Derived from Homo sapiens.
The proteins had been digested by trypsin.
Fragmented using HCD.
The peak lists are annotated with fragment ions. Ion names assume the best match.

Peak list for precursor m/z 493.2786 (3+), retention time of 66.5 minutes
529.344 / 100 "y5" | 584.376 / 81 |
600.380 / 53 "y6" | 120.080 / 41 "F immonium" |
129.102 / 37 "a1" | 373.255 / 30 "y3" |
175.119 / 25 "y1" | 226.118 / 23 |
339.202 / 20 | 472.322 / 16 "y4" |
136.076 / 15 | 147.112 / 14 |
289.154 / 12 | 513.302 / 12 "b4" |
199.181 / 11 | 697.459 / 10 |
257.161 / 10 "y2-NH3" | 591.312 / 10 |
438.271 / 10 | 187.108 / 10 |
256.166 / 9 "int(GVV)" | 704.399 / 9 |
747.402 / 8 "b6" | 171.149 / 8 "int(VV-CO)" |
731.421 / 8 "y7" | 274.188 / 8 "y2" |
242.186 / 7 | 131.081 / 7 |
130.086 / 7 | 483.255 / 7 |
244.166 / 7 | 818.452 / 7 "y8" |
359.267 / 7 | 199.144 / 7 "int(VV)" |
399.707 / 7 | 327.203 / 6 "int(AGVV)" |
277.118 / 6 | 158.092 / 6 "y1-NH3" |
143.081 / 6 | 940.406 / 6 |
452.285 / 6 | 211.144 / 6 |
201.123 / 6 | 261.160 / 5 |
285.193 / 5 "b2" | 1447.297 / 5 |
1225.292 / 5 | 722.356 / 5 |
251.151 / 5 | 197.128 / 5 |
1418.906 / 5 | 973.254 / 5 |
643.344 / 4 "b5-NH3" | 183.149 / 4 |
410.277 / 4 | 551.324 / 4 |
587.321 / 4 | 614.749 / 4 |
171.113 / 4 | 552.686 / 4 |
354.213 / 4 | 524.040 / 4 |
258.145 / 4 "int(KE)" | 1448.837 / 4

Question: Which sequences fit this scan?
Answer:
1. (+43.01)-LKEVFSMAGVVVR (prob. 99%)

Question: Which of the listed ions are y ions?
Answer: y1, y2, y3, y4, y5, y6, y7 and y8.